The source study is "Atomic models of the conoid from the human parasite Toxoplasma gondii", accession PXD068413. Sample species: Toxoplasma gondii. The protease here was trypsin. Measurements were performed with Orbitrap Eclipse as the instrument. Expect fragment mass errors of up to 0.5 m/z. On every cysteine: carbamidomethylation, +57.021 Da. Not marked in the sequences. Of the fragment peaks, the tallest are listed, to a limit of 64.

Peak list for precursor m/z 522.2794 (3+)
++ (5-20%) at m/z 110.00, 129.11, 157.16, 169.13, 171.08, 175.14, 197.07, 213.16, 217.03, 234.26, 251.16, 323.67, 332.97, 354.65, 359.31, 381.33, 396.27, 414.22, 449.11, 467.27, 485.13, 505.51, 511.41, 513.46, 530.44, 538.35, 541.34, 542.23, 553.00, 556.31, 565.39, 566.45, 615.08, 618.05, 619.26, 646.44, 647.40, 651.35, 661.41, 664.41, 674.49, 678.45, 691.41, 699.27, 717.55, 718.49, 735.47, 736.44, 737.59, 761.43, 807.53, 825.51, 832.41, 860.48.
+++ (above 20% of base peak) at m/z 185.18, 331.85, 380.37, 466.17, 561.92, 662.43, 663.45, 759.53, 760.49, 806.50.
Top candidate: LHPTAGSAAPPVFSGR
How sure: confident
Close rivals: n/a
PTMs: none
Theoretical neutral mass: 1563.8158 Da
Share of listed intensity explained: 52%
Backbone bonds with an ion: 7 of 15
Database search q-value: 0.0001
Protein: Serine/threonine-protein phosphatase (TGME49_269460, S8G9D7)
Species: Toxoplasma gondii
Measured neutral mass: 1563.816 Da
Peaks accounted for: 110.00 (immonium H), 157.16 (y1-H2O+), 175.14 (y1+), 251.16 (b2+), 331.85 (y6++), 359.31 (b8-H2O++), 380.37 (y7++), 466.17 (y4+), 541.34 (b12-H2O++), 565.39 (y5+), 615.08 (b13-H2O++), 646.44 (b7-H2O+), 662.43 (y6+), 663.45 (y6+ isotope), 735.47 (b8+), 759.53 (y7+), 760.49 (y7+ isotope), 806.50 (b9+), 807.53 (b9+ isotope)